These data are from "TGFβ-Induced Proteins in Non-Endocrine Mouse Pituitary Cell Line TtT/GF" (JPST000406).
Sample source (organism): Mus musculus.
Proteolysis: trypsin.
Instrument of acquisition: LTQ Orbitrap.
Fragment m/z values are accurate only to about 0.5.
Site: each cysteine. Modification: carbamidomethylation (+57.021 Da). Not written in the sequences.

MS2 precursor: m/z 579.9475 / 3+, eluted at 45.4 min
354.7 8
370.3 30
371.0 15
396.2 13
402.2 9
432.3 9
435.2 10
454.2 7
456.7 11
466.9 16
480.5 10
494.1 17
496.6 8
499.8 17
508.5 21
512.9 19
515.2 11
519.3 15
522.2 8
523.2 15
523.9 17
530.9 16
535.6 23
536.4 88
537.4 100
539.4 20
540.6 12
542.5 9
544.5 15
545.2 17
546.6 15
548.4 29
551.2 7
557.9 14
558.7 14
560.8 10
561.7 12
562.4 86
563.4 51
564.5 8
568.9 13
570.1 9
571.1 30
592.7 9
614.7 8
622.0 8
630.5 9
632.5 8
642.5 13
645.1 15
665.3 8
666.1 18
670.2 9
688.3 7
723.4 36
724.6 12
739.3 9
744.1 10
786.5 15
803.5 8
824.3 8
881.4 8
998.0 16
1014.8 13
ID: FTHCEQVLGEGALDR[Label:13C(6)] (98%)
Monoisotopic mass: 1736.8247 Da
Explained intensity: 18%
Cleavages seen: 5 of 14
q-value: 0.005
Order not fixed by the main ion series: F1-Q6, V7-L8, G9-E10, L13-R15
Marked peaks: 480.5: y4; 537.4: y5; 723.4: y7; 402.2: b6 2+; 508.5: b8 2+; 665.3: b12 2+; 519.3: y5-H2O